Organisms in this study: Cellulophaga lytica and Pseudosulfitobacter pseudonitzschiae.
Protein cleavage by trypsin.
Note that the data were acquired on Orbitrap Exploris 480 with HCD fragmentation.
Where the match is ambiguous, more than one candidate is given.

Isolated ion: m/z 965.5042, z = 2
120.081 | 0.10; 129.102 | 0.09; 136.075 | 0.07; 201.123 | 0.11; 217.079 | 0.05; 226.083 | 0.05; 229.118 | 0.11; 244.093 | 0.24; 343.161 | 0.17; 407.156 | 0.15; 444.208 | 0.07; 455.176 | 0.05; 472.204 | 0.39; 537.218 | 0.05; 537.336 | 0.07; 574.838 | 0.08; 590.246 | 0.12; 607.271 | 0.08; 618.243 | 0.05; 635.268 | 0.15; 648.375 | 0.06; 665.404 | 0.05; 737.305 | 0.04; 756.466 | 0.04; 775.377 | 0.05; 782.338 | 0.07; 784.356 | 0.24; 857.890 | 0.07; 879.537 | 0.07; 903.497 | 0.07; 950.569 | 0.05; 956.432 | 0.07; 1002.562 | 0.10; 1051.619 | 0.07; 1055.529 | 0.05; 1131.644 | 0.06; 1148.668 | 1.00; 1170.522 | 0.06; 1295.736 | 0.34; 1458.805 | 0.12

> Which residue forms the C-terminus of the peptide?
K, lysine.

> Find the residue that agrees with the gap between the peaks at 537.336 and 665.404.
Measured gap 128.068 versus residue mass 128.059: a match to glutamine (Q).

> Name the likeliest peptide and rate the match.
DLNEYFPTATLQYKVK
Confidence: confident, 99%

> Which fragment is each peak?
- 537.336: y4
- 665.404: y5
- 879.537: y7
- 950.569: y8
- 1051.619: y9
- 1148.668: y10
- 574.838: y10²⁺
- 1295.736: y11
- 648.375: y11²⁺
- 1458.805: y12
- 229.118: b2
- 343.161: b3
- 472.204: b4
- 635.268: b5
- 782.338: b6
- 129.102: y1-H2O
- 1131.644: y10-NH3
- 455.176: b4-NH3
- 618.243: b5-NH3
- 201.123: a2
- 444.208: a4
- 607.271: a5
- 226.083: NE-H2O internal
- 244.093: NE internal
- 407.156: NEY internal
- 120.081: imm. F
- 136.075: imm. Y